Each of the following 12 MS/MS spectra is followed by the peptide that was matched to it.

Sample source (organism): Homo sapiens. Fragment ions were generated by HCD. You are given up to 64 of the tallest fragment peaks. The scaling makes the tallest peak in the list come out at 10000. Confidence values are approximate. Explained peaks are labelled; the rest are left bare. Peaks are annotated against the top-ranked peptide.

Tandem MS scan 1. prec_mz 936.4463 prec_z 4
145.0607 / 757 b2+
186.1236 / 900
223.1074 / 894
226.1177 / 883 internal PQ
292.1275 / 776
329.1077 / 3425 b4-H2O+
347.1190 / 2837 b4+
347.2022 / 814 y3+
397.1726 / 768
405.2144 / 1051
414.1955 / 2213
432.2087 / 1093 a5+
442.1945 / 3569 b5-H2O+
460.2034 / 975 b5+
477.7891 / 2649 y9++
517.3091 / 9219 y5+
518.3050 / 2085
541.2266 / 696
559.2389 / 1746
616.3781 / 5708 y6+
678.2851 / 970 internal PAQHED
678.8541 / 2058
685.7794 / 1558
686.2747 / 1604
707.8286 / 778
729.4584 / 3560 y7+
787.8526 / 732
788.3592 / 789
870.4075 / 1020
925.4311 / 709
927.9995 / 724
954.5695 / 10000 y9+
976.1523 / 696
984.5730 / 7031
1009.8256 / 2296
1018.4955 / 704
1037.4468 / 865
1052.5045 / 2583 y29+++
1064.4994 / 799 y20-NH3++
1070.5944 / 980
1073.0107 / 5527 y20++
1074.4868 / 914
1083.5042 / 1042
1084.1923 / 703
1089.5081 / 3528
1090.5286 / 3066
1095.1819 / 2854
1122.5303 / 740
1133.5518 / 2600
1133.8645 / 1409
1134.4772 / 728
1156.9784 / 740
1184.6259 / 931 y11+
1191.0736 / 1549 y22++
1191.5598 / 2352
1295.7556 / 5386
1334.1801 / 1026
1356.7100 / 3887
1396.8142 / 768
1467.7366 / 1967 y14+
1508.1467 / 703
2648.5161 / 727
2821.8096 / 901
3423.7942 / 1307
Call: GSDSIQETMQATIHVPAQHEDGPEDDPQLVGITAR - probable, 90%
Precursor error: +0.5 ppm | Intensity explained: 46% | Protein match: Porphobilinogen deaminase (HMBS, P08397)

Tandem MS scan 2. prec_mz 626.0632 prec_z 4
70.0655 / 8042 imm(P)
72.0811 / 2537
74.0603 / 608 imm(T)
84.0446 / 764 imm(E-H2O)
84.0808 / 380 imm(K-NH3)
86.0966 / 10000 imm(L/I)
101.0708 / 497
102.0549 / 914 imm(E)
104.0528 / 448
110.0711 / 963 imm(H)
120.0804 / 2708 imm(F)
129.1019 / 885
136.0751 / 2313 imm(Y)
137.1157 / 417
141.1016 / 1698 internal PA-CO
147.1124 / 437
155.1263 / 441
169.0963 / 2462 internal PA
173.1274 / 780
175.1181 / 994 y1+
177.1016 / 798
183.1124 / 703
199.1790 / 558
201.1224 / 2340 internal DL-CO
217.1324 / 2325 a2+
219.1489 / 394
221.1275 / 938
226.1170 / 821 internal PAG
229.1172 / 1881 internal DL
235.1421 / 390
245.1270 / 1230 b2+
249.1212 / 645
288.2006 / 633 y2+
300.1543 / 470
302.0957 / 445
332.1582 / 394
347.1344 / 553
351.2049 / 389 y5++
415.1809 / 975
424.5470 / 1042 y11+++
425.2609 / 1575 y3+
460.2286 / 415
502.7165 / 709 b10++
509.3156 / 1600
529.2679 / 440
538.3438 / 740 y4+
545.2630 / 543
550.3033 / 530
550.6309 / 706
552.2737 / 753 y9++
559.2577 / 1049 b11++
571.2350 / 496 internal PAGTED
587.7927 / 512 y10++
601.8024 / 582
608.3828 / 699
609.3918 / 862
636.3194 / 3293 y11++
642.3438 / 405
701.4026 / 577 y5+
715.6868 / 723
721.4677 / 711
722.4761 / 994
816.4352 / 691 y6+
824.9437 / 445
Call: PFADASKGDDLLPAGTEDYIHIR - secure, 99%
Precursor error: +0.1 ppm | Intensity explained: 69% | Protein match: Eukaryotic translation initiation factor 1 (EIF1, P41567)

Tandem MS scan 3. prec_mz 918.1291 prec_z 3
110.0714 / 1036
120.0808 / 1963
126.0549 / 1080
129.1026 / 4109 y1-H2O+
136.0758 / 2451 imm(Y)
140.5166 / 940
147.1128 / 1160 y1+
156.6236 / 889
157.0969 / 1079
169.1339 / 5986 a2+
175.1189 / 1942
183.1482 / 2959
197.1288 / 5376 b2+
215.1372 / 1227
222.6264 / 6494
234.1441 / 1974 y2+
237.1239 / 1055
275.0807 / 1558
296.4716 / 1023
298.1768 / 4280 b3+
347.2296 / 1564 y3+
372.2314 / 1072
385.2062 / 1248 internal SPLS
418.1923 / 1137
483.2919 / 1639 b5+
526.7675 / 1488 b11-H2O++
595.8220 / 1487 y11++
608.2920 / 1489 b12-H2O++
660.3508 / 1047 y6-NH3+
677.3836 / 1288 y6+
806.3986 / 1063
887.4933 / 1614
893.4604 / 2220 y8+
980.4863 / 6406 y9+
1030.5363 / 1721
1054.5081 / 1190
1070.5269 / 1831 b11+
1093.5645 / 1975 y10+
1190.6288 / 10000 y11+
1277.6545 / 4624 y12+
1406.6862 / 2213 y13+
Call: PVTGKPC(+57.02)AGTTYLESPLSSETTQLSK - secure, 99%
Precursor error: +0.7 ppm | Intensity explained: 68% | Protein match: Small ribosomal subunit protein uS17m (MRPS17, Q9Y2R5)

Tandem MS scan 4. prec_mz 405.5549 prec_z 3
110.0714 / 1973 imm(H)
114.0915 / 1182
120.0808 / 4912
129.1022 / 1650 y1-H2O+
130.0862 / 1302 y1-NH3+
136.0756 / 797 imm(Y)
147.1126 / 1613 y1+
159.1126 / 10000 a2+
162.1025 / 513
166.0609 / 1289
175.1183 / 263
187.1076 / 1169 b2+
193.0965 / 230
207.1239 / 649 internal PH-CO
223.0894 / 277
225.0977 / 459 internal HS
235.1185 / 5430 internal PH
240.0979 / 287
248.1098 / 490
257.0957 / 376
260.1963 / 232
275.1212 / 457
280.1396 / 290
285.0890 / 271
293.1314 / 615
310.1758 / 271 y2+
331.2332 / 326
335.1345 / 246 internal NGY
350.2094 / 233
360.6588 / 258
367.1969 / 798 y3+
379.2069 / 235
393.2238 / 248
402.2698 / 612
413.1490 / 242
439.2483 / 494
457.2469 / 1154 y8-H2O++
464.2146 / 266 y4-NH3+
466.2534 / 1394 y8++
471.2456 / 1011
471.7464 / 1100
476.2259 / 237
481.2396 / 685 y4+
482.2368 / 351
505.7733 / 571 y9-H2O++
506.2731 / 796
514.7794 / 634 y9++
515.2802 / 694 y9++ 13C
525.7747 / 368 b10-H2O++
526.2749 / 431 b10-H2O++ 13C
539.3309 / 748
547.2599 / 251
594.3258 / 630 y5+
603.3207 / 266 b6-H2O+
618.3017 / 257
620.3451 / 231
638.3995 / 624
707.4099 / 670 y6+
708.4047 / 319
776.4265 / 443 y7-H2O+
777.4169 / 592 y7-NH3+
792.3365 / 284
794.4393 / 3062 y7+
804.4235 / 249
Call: SVPHSIINGYK - secure, 99%
Precursor error: -2.2 ppm | Intensity explained: 65%

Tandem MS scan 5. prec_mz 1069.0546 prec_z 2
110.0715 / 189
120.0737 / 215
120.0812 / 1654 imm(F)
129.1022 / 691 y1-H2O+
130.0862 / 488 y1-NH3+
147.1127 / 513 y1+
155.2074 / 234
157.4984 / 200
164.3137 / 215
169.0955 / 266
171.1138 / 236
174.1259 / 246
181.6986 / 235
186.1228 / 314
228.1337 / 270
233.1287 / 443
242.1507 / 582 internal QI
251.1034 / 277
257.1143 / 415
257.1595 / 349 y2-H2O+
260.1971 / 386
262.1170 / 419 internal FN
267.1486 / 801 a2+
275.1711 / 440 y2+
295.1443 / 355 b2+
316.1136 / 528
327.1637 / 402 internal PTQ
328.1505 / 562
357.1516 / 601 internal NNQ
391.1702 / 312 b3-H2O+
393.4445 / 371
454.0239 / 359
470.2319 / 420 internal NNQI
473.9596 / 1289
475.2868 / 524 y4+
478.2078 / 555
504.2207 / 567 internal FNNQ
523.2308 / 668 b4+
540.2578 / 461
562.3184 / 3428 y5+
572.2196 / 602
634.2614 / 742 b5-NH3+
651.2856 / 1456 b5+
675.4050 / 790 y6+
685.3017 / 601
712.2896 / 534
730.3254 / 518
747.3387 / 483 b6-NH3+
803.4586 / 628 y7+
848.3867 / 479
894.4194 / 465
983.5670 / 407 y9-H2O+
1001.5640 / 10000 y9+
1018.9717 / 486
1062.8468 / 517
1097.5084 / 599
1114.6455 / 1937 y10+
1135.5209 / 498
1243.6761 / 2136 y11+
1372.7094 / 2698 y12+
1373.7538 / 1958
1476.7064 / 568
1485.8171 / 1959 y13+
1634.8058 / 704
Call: FFNNQIEELPTQISSLQK via the M+1 peak - probable, 90%
Intensity explained: 68% | Protein match: Ras suppressor protein 1 (RSU1, Q15404)

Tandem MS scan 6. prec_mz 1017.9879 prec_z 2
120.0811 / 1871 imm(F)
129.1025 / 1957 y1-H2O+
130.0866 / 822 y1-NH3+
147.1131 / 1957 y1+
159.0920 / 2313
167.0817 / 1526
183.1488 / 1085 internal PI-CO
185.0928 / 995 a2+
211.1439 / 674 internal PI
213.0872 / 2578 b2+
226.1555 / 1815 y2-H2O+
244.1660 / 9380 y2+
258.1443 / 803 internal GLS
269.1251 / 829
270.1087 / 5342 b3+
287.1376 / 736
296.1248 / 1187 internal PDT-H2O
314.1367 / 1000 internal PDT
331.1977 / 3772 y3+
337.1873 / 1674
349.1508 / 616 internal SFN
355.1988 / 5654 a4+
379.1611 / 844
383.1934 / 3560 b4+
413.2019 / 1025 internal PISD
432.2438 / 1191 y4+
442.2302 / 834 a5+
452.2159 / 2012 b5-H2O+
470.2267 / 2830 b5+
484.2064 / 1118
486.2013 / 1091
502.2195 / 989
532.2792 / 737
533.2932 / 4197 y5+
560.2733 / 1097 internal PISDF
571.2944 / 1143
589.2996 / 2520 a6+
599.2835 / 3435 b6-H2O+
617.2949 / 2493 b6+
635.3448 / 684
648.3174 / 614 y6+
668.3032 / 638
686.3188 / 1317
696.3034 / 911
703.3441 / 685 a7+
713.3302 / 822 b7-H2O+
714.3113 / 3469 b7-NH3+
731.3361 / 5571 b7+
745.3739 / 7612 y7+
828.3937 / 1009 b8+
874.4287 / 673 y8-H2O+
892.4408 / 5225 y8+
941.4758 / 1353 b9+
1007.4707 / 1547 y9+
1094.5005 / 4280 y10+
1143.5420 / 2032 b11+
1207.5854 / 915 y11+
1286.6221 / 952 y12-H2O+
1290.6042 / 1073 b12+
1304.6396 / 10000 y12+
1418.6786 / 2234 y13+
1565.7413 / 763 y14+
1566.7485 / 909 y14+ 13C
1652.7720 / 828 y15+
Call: PN(+0.98)GLSFNPISDFPDTTSPK - secure, 99%
Precursor error: +1.5 ppm | Intensity explained: 88% | Protein match: Kininogen-1 (KNG1, P01042)

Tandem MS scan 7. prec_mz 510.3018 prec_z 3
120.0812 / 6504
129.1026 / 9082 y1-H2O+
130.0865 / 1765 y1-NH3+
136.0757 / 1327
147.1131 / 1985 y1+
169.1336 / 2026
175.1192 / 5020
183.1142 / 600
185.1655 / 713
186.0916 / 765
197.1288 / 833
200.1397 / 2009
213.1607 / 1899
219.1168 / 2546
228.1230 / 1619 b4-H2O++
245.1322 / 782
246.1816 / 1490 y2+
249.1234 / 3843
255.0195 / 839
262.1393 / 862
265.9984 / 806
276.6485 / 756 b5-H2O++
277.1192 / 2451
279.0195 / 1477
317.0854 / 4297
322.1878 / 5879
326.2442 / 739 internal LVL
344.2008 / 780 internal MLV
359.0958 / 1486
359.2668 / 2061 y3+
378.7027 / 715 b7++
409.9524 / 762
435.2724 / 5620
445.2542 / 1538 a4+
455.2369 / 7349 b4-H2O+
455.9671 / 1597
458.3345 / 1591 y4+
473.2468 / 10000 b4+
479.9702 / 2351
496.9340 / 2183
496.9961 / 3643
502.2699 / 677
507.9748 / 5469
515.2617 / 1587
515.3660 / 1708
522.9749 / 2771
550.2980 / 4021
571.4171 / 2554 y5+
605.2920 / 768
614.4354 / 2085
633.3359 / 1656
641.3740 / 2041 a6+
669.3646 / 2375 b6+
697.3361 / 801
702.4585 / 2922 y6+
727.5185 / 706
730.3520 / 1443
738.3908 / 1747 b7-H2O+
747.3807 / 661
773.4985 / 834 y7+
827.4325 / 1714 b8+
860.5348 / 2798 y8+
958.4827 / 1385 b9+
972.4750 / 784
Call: RQTSPVSAMLVLVK - secure, 99%
Precursor error: +1.9 ppm | Intensity explained: 40% | Protein match: EGF-containing fibulin-like extracellular matrix protein 1 (EFEMP1, Q12805)

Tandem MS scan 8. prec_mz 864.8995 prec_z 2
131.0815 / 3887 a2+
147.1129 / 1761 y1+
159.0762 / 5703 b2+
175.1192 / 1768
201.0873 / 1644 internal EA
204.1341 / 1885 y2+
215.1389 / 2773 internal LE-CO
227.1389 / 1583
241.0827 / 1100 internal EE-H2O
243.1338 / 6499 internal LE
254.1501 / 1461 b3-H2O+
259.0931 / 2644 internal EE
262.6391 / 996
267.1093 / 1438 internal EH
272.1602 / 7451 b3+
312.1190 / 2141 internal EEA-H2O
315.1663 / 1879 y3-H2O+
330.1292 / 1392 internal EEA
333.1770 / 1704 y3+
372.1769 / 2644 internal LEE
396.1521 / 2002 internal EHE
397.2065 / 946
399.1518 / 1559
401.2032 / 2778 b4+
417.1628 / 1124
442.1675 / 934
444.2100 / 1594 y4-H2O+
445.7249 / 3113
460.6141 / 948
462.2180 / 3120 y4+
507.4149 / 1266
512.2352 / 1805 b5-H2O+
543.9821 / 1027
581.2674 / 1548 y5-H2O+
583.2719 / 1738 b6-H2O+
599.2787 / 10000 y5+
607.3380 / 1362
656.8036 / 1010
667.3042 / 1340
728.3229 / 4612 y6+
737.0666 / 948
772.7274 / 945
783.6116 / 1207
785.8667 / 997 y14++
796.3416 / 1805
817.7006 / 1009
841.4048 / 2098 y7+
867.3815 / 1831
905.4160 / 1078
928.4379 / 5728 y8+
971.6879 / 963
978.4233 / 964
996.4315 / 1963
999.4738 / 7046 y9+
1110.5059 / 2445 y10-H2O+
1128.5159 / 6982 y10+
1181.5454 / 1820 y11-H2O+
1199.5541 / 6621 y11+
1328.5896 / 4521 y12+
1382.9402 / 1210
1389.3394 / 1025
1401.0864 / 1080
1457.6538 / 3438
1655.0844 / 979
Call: SALEEAEASLEHEEGK - secure, 99%
Precursor error: -0.3 ppm | Intensity explained: 75%

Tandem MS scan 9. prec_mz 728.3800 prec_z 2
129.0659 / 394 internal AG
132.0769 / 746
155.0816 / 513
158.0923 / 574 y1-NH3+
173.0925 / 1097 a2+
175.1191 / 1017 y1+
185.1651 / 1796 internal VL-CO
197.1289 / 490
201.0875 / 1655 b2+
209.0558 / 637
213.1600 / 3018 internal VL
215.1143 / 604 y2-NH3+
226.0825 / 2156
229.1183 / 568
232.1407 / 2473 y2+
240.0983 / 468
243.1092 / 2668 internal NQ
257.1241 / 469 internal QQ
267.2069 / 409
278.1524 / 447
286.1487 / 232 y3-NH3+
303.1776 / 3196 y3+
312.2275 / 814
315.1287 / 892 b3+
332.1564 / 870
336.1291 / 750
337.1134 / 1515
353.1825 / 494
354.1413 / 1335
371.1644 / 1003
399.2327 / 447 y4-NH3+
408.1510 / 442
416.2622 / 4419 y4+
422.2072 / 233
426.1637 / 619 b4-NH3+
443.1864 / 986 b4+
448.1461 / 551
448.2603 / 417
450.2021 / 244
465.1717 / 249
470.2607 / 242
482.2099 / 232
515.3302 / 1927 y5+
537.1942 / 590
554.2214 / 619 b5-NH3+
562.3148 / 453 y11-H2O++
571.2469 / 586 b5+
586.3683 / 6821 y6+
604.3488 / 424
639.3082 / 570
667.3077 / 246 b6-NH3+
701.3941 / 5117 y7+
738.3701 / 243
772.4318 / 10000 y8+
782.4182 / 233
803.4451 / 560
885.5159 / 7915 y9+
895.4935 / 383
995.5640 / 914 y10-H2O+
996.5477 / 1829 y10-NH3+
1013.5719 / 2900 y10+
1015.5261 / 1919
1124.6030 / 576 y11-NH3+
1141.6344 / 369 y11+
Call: AENQQLADAVLAGR - secure, 99%
Precursor error: -1.6 ppm | Intensity explained: 76% | Protein match: Polyamine-modulated factor 1 (PMF1, Q6P1K2)

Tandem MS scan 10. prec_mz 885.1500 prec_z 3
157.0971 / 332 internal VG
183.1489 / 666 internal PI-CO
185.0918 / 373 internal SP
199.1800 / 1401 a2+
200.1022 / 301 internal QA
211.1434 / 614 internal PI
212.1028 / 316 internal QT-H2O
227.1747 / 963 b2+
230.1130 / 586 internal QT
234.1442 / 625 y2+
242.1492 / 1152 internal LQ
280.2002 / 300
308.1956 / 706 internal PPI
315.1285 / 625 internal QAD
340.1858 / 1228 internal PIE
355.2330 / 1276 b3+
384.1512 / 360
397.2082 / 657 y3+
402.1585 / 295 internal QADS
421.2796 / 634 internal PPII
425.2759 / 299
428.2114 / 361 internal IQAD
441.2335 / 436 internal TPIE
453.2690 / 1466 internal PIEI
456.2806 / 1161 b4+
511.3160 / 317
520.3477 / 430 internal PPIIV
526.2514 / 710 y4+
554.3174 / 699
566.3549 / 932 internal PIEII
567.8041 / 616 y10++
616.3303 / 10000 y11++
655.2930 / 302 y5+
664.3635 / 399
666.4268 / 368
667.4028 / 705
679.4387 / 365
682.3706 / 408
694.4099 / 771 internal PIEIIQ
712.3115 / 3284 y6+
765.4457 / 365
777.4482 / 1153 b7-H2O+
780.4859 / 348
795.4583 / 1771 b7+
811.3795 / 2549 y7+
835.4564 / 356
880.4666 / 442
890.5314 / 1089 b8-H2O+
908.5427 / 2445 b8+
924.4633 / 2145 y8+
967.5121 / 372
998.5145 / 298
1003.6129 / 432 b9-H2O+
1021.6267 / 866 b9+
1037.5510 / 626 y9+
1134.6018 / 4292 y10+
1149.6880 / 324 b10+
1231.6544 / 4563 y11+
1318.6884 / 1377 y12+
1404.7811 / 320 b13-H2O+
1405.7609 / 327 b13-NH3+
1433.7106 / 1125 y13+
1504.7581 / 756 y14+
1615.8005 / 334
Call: ILQTPIEIIQADSPPIIVGEEYSK - secure, 98%
Precursor error: +0.7 ppm | Intensity explained: 90% | Protein match: Deubiquitinase OTUD6B (OTUD6B, Q8N6M0)

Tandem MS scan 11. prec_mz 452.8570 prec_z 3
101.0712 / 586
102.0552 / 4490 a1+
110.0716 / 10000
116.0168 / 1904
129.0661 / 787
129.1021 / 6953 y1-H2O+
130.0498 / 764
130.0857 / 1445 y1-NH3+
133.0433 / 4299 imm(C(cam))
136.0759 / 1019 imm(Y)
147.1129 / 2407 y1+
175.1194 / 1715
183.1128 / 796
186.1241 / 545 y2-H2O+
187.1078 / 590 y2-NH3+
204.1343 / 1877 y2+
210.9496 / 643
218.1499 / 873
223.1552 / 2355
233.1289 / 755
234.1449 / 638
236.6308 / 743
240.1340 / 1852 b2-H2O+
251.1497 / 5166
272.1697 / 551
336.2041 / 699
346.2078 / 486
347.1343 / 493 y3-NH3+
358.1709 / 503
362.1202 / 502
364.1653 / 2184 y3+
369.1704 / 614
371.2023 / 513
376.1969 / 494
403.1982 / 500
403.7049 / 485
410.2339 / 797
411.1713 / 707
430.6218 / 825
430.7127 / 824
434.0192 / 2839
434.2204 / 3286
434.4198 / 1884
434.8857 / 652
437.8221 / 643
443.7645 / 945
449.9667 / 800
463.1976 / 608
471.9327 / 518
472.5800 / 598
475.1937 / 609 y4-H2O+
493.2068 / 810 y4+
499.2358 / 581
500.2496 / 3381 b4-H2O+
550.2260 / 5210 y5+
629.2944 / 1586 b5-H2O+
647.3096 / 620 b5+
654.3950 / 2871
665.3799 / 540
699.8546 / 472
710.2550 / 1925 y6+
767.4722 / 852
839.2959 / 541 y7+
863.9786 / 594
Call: EKPYEC(+57.02)GEC(+57.02)GK - secure, 99%
Precursor error: +0.4 ppm | Intensity explained: 44%

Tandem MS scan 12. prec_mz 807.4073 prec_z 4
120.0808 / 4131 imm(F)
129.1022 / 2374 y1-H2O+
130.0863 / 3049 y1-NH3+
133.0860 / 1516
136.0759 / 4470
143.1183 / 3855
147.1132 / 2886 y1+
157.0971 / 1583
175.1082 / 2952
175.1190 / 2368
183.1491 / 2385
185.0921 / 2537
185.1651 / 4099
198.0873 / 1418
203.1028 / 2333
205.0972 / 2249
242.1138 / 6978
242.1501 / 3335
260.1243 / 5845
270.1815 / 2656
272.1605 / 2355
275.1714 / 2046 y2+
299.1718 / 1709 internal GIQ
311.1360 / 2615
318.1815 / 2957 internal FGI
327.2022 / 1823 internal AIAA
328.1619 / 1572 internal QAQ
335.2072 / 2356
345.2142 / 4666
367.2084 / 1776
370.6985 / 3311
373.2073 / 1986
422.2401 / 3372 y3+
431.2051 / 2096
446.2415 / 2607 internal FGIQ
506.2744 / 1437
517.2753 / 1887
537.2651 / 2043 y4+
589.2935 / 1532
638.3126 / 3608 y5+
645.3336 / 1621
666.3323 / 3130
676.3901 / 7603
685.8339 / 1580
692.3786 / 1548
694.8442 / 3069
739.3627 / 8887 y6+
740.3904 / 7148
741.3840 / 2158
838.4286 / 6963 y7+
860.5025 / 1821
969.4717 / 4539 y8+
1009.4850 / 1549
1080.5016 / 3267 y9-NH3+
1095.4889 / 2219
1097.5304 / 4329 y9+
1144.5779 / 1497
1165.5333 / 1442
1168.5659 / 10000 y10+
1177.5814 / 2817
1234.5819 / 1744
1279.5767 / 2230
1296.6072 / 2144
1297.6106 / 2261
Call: (+42.01)-MKGKNC(+57.02)VAIAADRRFGIQAQMVTTDFQK - probable, 90%
Precursor error: -6.5 ppm | Intensity explained: 37% | Protein match: Proteasome subunit beta type-3 (PSMB3, P49720)